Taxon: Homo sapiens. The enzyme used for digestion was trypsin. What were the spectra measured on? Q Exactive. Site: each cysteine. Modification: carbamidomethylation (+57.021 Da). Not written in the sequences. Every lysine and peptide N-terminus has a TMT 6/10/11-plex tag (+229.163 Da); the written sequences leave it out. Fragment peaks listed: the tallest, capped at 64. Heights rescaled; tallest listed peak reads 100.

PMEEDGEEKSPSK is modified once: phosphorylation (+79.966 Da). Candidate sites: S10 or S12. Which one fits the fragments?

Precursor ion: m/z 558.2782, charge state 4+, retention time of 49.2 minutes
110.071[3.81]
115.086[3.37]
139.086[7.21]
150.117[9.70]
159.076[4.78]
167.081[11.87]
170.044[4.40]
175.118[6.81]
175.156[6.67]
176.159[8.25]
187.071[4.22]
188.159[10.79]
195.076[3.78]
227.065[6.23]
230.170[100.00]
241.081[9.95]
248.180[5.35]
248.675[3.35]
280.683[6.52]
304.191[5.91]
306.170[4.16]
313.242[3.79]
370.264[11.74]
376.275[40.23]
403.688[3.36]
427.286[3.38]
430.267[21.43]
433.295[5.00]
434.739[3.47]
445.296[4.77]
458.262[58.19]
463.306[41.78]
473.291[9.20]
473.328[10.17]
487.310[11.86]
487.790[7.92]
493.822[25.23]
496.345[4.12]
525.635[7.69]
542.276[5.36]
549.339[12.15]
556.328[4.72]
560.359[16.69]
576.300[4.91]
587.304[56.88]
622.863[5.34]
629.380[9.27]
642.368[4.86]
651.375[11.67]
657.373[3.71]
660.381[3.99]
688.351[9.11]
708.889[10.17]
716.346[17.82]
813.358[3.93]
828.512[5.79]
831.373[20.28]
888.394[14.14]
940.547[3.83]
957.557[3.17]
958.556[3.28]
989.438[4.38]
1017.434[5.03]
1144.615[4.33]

For y3(2+) at 280.683, y2 at 463.306 and y3 at 560.359, S10 gives a match and placement on S12 gives none. Answer: S10 (PMEEDGEEKS(ph)PSK).

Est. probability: 99%
Peak assignments: intact tag = 230.170; b2 = 458.262; b3 = 587.304; y2 = 463.306; y1 = 376.275; y5-H3PO4(2+) = 493.822; a2 = 430.267; b5 = 831.373; b4 = 716.346; y3 = 560.359; b6 = 888.394; int EK = 487.310; y8-H3PO4(2+) = 651.375; y9-H3PO4(2+) = 708.889; y4-H3PO4 = 629.380; a4 = 688.351; y3(2+) = 280.683; y7-H3PO4(2+) = 622.863; b7 = 1017.434; int GE-CO = 159.076; y2-H2O = 445.296; a7 = 989.438; int GE = 187.071; b5-H2O = 813.358